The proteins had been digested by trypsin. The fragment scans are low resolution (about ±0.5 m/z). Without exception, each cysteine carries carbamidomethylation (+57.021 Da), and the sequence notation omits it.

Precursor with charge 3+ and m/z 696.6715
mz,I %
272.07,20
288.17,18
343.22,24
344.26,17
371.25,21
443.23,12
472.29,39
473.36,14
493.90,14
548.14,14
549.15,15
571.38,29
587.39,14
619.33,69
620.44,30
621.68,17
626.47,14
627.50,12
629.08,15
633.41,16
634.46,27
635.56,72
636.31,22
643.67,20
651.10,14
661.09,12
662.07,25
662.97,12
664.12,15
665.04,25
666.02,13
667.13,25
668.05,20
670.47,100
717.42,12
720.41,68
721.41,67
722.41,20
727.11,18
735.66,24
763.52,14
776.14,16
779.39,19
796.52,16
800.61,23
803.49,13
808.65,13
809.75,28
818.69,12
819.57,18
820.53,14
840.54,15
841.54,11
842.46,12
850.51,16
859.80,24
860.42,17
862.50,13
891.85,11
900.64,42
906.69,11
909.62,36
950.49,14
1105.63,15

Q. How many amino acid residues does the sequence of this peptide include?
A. 17 residues long.

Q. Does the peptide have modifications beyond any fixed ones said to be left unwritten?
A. Nope.

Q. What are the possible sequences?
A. LRYDEYGDEQVTFTVPR (prob. 0.99)

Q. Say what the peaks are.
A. 272.07 y2, 371.25 y3, 472.29 y4, 473.36 y4 iso1, 571.38 b9^2, 619.33 y5, 620.44 y5 iso1, 635.56 b10^2, 720.41 y6, 819.57 y7, 850.51 b14-H2O^2

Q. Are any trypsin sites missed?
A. The number of missed sites is 1: after R2.

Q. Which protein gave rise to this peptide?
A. DnaJ homolog subfamily C member 18 (Dnajc18, Q9CZJ9, Mus musculus), residues 140 to 156.